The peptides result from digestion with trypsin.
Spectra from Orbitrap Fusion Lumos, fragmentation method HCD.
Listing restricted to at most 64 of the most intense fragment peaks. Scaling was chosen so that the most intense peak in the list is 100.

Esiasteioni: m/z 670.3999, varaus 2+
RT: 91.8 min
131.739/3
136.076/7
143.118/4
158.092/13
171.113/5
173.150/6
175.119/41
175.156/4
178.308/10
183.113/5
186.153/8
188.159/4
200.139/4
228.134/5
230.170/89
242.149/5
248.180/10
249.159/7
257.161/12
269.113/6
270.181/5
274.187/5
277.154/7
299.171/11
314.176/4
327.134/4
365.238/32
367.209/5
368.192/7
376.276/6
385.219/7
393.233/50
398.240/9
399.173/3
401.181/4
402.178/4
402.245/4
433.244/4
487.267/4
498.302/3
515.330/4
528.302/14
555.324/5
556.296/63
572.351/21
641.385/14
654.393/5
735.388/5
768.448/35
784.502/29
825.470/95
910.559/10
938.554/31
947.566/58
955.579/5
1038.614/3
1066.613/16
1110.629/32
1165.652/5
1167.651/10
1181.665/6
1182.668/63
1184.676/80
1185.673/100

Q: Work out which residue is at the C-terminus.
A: It is arginine (R).

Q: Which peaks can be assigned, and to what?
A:
175.119  y(1) +R
274.187  y(2) +V
402.245  y(3) +Q
515.330  y(4) +L
572.351  y(5) +G
784.502  y(7) +IV
947.566  y(8) +Y
393.233  b(1) +[TMT6plex]-Y
556.296  b(2) +Y
768.448  b(4) +IV
825.470  b(5) +G
938.554  b(6) +L
1066.613  b(7) +Q
158.092  y(1)-17
257.161  y(2)-17
385.219  y(3)-17
498.302  y(4)-17
555.324  y(5)-17
654.393  y(6)-17
365.238  a(1)
528.302  a(2)
641.385  a(3)
910.559  a(6)
1038.614  a(7)
143.118  int GL-28
171.113  int GL
200.139  int QV-28
228.134  int QV
242.149  int LQ
249.159  int YI-28
270.181  int IVG
277.154  int YI
299.171  int GLQ
398.240  int VGLQ
433.244  int YIVG
136.076  imm Y
230.170  intact tag

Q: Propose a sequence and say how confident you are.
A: {"[TMT6plex]-YYIVGLQVR": "confident, 99%"}

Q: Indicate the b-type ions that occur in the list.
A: b1, b2, b4, b5, b6 and b7.

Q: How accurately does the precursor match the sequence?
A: The calculated m/z is 670.4004, so the error is -0.8 ppm.